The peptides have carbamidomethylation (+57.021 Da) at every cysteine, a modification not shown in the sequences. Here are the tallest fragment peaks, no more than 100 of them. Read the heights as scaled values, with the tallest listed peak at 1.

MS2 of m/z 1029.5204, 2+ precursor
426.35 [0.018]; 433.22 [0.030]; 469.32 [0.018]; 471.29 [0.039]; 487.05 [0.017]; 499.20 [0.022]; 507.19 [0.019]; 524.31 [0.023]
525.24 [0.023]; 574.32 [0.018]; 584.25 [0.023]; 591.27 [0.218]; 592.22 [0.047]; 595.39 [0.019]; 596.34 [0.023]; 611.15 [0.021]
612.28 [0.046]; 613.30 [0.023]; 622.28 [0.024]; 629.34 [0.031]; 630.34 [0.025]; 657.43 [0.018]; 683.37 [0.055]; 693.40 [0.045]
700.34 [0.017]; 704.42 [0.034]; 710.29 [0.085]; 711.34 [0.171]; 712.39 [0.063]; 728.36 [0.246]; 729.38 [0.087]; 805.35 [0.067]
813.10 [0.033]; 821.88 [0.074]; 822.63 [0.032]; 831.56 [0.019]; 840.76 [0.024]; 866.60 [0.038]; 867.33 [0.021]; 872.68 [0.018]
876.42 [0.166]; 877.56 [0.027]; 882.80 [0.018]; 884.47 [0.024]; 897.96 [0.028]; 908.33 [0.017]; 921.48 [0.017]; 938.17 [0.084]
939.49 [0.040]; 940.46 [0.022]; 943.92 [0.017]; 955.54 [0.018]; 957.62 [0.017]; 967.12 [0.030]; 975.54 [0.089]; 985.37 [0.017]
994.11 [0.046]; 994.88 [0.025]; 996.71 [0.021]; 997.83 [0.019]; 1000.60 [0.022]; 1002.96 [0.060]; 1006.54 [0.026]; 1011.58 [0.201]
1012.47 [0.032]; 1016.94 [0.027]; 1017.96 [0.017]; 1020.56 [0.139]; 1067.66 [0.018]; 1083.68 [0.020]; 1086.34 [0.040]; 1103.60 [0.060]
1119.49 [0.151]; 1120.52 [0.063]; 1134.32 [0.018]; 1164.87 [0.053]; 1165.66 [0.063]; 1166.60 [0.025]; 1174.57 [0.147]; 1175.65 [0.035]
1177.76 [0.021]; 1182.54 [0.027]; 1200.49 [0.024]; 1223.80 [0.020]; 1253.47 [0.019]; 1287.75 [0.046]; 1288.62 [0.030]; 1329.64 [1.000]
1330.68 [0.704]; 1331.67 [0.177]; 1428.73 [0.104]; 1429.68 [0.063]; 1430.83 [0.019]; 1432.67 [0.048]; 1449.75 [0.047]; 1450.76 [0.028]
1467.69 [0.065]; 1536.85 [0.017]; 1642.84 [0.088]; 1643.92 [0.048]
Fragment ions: y4 433.22 | y6 +SA 591.27 | y7 +I 704.42 | y8 +T 805.35 | y9 +A 876.42 | y10 +V 975.54 | y11 +Q 1103.60 | y12 +A 1174.57 | y13 +I 1287.75 | y16 +PEE 1642.84 | y16²⁺ 821.88 | b8 884.47 | b11 +AQV 1182.54 | b14 +ATI 1467.69 | b8-NH3 867.33 | b14-H2O 1449.75 | prec-H2O²⁺ 1020.56 | y6+i 592.22 | y9+i 877.56 | y12+i 1175.65 | y13+i 1288.62 | y16+i 1643.92
Putative peptide: QVSTPEEIAQVATISANGDK
Match probability: 99%
PTMs: none; Mass error: -0.7 ppm; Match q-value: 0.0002; Observed mass: 2057.026 Da; Stretches of unproven order: Q1-T4, P5-E7, S15-A16, N17-K20

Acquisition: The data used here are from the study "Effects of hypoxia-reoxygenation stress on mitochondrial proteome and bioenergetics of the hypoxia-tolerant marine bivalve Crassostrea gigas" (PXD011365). Taxon: Magallana gigas. Experimental condition: material: gill mitochondria; extract: phosphoprotein-enriched mitochondrial proteins. Protein digestion was performed with trypsin. Fragment tolerance: 0.5 m/z.